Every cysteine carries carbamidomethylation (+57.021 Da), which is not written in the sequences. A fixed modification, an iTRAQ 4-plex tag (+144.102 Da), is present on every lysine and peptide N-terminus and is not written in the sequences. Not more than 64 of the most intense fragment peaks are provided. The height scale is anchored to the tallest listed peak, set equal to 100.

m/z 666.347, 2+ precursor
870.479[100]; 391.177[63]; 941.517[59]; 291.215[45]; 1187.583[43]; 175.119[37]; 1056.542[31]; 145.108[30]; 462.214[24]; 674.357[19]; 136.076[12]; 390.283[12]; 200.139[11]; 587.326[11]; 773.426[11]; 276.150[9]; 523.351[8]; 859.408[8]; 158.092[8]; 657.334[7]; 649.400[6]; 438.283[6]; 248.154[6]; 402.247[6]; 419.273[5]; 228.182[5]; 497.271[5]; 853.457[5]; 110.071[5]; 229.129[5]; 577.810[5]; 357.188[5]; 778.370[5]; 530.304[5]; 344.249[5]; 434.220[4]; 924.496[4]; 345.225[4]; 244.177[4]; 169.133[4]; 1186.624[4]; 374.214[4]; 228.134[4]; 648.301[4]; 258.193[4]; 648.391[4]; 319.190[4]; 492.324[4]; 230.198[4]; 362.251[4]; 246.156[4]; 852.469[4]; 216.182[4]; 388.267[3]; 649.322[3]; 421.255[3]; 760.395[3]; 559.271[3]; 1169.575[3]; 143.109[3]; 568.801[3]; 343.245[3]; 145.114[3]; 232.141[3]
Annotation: cleaved tag = 145.108, y1-NH3 = 158.092, y1 = 175.119, int. VGA = 228.134, y2-NH3 = 229.129, y2 = 246.156, a1 = 248.154, b1 = 276.150, y4-NH3 = 357.188, y4 = 374.214, b2 = 391.177, a3 = 434.220, b3 = 462.214, int. PVSGGV = 497.271, y6 = 530.304, b4 = 559.271, y7 = 587.326, y8 = 674.357, y9 = 773.426, y10-H2O = 852.469, y10-NH3 = 853.457, b8 = 859.408, y10 = 870.479, y11-NH3 = 924.496, y11 = 941.517, y12 = 1056.542
Best hit: MDAPVSGGVGAAR 99%
Elemental formula: C52[13C]3H94N17[15N]O18S
Theoretical neutral mass: 1330.6785 Da
Explained intensity: 64%
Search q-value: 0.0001
Organism: Mus musculus
Neutral mass: 1330.679 Da
Termini: one end was not made by the enzyme
Residues the ladder does not order: G10-A11

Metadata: Species sampled: Mus musculus. The sample: material: sperm; itraq mix: Cmtm4 knockout and wild type. The digestion used trypsin. Mass spectrometer used: Q Exactive.